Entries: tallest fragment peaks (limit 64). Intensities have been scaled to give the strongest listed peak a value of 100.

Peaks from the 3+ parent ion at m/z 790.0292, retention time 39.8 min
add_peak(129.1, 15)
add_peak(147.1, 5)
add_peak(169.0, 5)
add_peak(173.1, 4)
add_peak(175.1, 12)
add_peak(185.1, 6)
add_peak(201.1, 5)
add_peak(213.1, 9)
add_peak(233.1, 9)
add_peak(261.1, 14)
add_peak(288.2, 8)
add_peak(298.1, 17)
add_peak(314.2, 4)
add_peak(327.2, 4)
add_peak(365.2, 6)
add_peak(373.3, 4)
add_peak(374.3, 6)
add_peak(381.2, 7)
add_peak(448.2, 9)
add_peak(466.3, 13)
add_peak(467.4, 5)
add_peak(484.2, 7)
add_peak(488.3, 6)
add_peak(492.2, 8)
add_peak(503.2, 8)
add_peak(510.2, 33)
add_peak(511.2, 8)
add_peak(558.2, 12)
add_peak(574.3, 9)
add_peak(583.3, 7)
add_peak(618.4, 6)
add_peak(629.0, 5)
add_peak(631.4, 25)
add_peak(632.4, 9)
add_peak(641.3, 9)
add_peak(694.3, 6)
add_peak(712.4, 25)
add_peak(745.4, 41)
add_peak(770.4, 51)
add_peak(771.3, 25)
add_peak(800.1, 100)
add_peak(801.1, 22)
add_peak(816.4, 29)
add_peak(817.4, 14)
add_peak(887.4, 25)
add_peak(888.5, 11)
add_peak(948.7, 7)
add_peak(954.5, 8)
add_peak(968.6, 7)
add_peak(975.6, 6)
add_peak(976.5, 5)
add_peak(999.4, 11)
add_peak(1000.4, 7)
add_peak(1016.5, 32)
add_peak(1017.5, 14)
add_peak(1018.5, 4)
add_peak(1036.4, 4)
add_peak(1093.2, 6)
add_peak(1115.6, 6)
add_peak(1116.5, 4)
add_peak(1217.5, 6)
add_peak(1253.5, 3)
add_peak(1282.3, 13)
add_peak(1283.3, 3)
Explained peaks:
175.1  y1
374.3  y3
503.2  y4
574.3  y5
631.4  y6
745.4  y7
373.3  y7^2
816.4  y8
887.4  y9
1016.5  y10
1115.6  y11
558.2  y11^2
800.1  y16^2
948.7  y19^2
261.1  b2
641.3  b6
770.4  b7
1253.5  b12
999.4  y10-17
618.4  b12-18^2
233.1  a2
632.4  y6 13C
771.3  b7 13C
817.4  y8 13C
888.5  y9 13C
1000.4  y10-17 13C
1017.5  y10 13C
1116.5  y11 13C
Proposed sequence: MEPDPAEPPSTTVEAANGAEQAR (prob. 0.99)
Molecular formula: C97H154N28O39S | Share of listed intensity explained: 62% | Source protein: Smoothelin (Smtn, Q921U8) | Measured neutral mass: 2367.066 Da

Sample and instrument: This one is from Mus musculus. Conditions of this sample: strain: TX1072 female embryonic stem cell line or derived clone; material: embryonic stem cell nuclear extract; extract: anti-FLAG immunoprecipitation, on-bead digest. Digestion was done with trypsin. Fragmentation was carried out by HCD, with Orbitrap Fusion as the instrument. Expect fragment mass errors of up to 0.5 m/z.